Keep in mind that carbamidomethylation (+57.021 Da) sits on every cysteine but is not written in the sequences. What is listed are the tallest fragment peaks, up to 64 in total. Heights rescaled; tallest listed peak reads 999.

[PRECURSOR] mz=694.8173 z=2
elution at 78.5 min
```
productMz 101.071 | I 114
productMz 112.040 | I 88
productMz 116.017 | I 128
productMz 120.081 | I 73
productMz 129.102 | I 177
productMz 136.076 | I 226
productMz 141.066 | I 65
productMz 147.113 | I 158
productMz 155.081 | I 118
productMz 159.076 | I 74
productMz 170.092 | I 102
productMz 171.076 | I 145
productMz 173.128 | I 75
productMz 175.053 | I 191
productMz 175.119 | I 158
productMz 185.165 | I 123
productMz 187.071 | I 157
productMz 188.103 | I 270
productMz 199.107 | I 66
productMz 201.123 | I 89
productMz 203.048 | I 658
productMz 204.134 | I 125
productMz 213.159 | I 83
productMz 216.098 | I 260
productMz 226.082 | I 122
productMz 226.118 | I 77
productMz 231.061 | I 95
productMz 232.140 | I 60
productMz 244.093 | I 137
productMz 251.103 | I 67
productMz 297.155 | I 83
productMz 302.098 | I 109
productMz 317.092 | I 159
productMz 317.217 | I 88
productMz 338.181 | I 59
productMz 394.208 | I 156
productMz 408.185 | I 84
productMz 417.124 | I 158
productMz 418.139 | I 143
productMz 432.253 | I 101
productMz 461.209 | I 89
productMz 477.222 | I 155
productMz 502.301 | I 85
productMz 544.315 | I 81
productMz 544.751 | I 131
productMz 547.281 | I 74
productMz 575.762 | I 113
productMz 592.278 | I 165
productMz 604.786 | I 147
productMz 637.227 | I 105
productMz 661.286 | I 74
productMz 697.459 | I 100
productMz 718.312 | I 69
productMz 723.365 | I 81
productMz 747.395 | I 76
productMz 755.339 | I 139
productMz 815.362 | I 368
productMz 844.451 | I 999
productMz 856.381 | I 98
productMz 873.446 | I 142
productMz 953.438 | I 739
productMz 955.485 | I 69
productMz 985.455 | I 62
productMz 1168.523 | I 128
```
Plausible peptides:
* ADDDQPSLDSLGR (very high)
Modifications: none | Calculated mass: 1387.6216 Da | Precursor mass error: -1.1 ppm | Matched intensity: 22% | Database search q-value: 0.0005 | Protein: Rho guanine nucleotide exchange factor 7 (ARHGEF7, Q14155) | Residues: 746-758 | Measured neutral mass: 1387.620 Da | Specificity: one end was not made by the enzyme
Labelled peaks:
844.451,y8
175.119,y1
417.124,b4
187.071,b2
101.071,immonium Q
302.098,b3
432.253,y4
747.395,y7
547.281,y5
159.076,a2
955.485,y9-17
232.140,y2

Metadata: Sample: Homo sapiens. Experimental condition: material: brain; extract: sarkosyl-insoluble fraction; clinical group: Parkinson's disease; method: label-free LC-MS/MS, Q Exactive Plus. Enzymatic digestion was performed using trypsin. Precursors were fragmented using HCD.